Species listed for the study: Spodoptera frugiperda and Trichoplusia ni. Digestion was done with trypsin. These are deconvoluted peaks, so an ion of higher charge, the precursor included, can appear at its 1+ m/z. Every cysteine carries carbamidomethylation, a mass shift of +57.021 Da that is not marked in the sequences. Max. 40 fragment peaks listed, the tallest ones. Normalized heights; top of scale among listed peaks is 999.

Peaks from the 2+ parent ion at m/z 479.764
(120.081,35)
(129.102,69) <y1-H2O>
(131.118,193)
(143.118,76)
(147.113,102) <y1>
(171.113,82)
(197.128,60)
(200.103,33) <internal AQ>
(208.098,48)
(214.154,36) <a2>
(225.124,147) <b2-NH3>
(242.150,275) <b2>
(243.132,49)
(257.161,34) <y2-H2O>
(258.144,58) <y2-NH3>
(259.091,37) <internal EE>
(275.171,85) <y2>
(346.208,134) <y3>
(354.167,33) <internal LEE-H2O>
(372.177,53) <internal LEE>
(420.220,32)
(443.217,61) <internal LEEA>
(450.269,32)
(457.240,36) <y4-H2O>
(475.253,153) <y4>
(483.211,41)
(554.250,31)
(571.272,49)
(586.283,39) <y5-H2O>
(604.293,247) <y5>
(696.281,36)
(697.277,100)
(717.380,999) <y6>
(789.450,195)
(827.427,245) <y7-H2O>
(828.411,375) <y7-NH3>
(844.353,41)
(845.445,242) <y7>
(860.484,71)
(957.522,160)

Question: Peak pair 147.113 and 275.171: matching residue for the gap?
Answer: A gap of 128.058 fits glutamine (Q), residue mass 128.059.

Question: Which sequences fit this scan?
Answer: IQLEEAQK (almost certain)

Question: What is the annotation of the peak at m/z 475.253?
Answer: The peak at m/z 475.253 is assigned to y4, which represents the last 4 residues (EAQK), charge 1+.

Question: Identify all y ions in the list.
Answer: y1, y2, y3, y4, y5, y6 and y7.

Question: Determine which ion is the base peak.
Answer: m/z 717.380 is due to y6, that is, the last 6 residues (LEEAQK), charge 1+.

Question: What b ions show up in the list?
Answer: b2.